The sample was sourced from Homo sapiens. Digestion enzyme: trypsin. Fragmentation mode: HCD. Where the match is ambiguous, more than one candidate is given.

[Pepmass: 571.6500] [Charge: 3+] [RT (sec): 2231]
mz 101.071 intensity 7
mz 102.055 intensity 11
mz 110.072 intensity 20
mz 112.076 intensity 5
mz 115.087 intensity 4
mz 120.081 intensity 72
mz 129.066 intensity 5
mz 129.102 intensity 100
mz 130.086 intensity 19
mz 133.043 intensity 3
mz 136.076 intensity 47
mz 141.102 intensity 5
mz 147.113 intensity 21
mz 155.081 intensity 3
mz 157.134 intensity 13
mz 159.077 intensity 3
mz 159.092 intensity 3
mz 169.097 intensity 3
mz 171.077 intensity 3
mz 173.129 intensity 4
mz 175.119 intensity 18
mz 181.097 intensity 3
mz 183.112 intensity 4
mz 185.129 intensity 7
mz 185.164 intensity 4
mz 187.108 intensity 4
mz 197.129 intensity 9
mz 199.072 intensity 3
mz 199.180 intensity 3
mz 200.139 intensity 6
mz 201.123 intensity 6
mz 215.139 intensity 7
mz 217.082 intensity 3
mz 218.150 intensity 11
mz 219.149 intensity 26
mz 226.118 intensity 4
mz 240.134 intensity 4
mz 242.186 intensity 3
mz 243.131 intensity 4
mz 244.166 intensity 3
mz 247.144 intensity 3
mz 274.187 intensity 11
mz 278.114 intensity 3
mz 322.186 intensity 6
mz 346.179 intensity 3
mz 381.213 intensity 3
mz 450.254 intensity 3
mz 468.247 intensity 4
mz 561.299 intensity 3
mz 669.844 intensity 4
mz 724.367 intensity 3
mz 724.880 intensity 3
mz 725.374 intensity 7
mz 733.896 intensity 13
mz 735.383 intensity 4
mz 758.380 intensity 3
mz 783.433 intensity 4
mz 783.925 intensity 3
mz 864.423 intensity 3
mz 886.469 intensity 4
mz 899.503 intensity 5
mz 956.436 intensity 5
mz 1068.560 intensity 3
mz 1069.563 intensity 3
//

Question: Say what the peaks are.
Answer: 147.113 -> y1, 218.150 -> y2, 381.213 -> y3, 468.247 -> y4, 669.844 -> y11++, 733.896 -> y12++, 783.433 -> y13++, 247.144 -> b2, 783.925 -> b13++, 129.102 -> y1-H2O, 130.086 -> y1-NH3, 200.139 -> y2-H2O, 201.123 -> y2-NH3, 724.880 -> y12-H2O++, 725.374 -> y12-NH3++, 322.186 -> b5-NH3++, 219.149 -> a2, 102.055 -> imm(E), 120.081 -> imm(F), 136.076 -> imm(Y)

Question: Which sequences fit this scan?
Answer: FVKERTEIELSYAK
Confidence: 90%